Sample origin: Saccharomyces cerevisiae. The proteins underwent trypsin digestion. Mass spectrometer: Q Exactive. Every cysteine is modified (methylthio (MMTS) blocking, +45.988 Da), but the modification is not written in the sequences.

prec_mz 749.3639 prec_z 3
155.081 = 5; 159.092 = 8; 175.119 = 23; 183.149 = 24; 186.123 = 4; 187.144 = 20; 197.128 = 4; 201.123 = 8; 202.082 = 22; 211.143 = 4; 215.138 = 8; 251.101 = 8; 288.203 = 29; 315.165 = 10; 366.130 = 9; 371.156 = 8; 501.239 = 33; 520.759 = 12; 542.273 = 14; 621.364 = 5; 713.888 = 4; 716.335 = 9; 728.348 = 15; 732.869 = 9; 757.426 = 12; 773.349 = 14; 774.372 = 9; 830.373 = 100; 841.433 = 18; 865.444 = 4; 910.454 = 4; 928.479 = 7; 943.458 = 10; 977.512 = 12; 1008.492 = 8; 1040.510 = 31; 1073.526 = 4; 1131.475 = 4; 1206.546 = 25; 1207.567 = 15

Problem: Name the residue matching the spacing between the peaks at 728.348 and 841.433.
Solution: The two peaks differ by 113.085; this matches leucine or isoleucine (L/I), residue mass 113.084.

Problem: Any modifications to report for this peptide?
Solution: No modifications to list.

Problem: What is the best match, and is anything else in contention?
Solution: FSHGLWISYDPIGGSQPNDR
Reliability: high
Runners-up: none in contention

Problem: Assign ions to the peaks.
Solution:
- 159.092: imm. W
- 175.119: y1+
- 183.149: int(PI-CO)
- 201.123: int(IS)
- 202.082: int(GGS)
- 211.143: int(PI)
- 251.101: int(SY)
- 315.165: int(IGGS)
- 366.130: int(SYD)
- 501.239: y4+
- 520.759: y10++
- 542.273: b5+
- 716.335: y6+
- 728.348: b6+
- 773.349: y7+
- 830.373: y8+
- 841.433: b7+
- 910.454: b8-H2O+
- 928.479: b8+
- 943.458: y9+
- 1040.510: y10+
- 1073.526: b9-H2O+
- 1206.546: b10+